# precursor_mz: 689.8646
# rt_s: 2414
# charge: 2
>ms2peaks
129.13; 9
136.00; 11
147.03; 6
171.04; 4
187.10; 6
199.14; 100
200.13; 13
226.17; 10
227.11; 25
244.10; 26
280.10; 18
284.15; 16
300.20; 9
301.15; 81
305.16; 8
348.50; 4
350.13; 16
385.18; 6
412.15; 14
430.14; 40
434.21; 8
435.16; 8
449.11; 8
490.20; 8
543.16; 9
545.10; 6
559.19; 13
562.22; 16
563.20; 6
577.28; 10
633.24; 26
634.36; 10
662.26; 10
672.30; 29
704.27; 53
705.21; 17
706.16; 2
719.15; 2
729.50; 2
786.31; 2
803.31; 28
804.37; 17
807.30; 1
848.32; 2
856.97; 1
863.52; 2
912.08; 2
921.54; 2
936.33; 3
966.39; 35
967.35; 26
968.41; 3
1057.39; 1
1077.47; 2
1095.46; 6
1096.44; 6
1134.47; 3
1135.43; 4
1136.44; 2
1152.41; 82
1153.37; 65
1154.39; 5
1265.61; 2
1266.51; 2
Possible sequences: {"LIGEYVAAQESAK": "confident"}
Order not fixed by the main ion series: S11-A12
Identified fragments: {"136.00": "immonium Y", "147.03": "y1", "199.14": "a2", "227.11": "b2", "284.15": "b3", "305.16": "y3", "385.18": "a4", "434.21": "y4", "545.10": "y5-17", "559.19": "b5-17", "562.22": "y5", "563.20": "y5 M+1", "633.24": "y6", "634.36": "y6 M+1", "704.27": "y7", "705.21": "y7 M+1", "786.31": "y8-17", "803.31": "y8", "804.37": "y8 M+1", "966.39": "y9", "967.35": "y9 M+1", "1077.47": "y10-18", "1095.46": "y10", "1134.47": "y11-18", "1135.43": "y11-17", "1136.44": "y11-17 M+1", "1152.41": "y11", "1153.37": "y11 M+1", "1265.61": "y12"}

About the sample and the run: The sample was sourced from Xenopus laevis. The sample: material: egg extract; extract: biotinylated H3.3 N-terminal tail peptide pull-down, streptavidin beads. Peptides were produced with trypsin as the protease. Instrument: Orbitrap Fusion (fragmentation by HCD). Fragment tolerance: 0.5 m/z.